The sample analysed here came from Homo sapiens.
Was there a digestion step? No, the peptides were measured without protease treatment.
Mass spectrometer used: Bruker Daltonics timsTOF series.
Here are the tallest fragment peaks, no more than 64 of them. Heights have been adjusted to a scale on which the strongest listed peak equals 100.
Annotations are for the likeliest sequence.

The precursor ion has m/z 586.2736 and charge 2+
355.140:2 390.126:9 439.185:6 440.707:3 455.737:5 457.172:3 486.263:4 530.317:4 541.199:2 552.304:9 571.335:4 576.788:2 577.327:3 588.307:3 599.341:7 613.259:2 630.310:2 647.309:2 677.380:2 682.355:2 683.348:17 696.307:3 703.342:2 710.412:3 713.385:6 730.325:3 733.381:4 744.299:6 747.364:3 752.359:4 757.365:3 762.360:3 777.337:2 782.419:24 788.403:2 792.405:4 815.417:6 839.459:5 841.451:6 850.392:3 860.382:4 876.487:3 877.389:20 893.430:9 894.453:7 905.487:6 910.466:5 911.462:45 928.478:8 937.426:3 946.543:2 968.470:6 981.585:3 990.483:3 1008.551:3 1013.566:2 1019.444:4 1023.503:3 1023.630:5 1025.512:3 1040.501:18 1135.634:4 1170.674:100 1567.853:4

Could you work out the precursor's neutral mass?
That works out to 1170.533 Da: (m/z − 1.00728) × 2.

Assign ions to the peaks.
552.30 [y4]; 683.35 [y5]; 782.42 [y6]; 911.46 [y7]; 1040.50 [y8]; 390.13 [b3]; 877.39 [b7]; 439.19 [b7++]; 893.43 [y7-H2O]; 894.45 [y7-NH3]; 1023.50 [y8-NH3]; 860.38 [b7-NH3]

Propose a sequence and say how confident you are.
  MEEVMRTYL (almost certain, 99%)

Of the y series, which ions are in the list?
y4, y5, y6, y7 and y8.

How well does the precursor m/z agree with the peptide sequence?
The expected m/z is 586.2779, making the error -7.4 ppm.